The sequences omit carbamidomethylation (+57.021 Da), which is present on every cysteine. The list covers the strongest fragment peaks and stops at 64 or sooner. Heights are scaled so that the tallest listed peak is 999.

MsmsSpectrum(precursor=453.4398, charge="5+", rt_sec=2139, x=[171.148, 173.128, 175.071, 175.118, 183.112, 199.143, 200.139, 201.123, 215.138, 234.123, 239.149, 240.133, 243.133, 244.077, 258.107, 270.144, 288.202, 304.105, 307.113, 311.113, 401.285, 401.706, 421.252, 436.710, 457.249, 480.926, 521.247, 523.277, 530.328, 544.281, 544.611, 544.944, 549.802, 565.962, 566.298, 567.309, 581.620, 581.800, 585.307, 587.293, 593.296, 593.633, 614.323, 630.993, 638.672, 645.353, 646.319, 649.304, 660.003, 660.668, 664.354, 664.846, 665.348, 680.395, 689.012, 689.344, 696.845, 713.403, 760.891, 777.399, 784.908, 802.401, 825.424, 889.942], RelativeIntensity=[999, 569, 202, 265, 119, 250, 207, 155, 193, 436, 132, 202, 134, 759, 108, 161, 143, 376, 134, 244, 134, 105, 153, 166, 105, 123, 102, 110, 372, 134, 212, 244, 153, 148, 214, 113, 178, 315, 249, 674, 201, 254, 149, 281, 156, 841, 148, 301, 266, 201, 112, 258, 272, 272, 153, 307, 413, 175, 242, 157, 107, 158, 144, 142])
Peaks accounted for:
175.12 → y1 +R
521.25 → y4 +QM[Oxidation]A
649.30 → y5 +Q
777.40 → y6 +K
581.80 → y10(2+)
646.32 → y11(2+) +E
696.85 → y12(2+) +T
760.89 → y13(2+) +K
593.30 → y15(3+) +EQ
630.99 → y16(3+) +I
660.00 → y17(3+) +S
689.01 → y18(3+) +S
199.14 → b2 +VV
457.25 → y4-64
585.31 → y5-64
713.40 → y6-64
544.28 → y9-18(2+)
549.80 → y10-64(2+)
614.32 → y11-64(2+)
664.85 → y12-64(2+)
171.15 → a2
258.11 → internal EGA
593.63 → y15(3+) iso1
665.35 → y12-64(2+) iso1
689.34 → y18(3+) iso1
Peptide candidates:
1) VVSSIEQKTEGAEKKQQM[Oxidation]AR (99%)
Modifications: oxidation on M18 | Elemental formula: C93H163N29O34S | Monoisotopic mass: 2262.1638 Da | Error: -0.5 ppm | Share of listed intensity explained: 40% | Taxon: Homo sapiens | Precursor neutral mass: 2262.163 Da

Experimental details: Organism: Homo sapiens. Conditioned medium (secretome) from SILAC-labelled POPX2-knockdown and control MDA-MB-231 cells, mixed, fractionated into 10 fractions, digested and analysed by LC-MS/MS on a Q Exactive. Sample details: strain: MDA-MB-231; material: conditioned medium (secretome); method: SILAC, Q Exactive. Proteins were proteolysed with trypsin. Fragment ions were generated by HCD.